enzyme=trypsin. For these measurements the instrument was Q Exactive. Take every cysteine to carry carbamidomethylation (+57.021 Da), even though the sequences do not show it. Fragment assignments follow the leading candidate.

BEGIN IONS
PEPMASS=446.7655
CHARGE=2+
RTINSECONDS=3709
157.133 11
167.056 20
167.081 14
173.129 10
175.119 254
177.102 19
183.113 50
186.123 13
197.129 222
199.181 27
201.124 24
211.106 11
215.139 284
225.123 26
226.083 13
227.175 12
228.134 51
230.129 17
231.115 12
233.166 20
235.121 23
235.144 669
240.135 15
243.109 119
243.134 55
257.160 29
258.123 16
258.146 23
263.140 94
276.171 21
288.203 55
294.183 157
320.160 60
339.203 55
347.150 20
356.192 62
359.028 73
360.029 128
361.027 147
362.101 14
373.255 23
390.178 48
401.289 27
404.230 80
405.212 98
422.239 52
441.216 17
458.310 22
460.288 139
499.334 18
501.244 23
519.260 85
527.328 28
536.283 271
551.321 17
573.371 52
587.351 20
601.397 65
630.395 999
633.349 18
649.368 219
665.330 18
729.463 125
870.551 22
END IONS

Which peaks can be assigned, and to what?
173.129 (int. LS-CO), 175.119 (y1), 183.113 (int. LS-H2O), 201.124 (int. LS), 235.144 (a2), 240.135 (int. GLS-H2O), 257.160 (y2-NH3), 258.146 (int. GLS), 263.140 (b2), 320.160 (b3), 373.255 (y3), 460.288 (y4), 573.371 (y5), 630.395 (y6), 729.463 (y7)

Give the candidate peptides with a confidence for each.
YVGLSVVR (prob. 99%)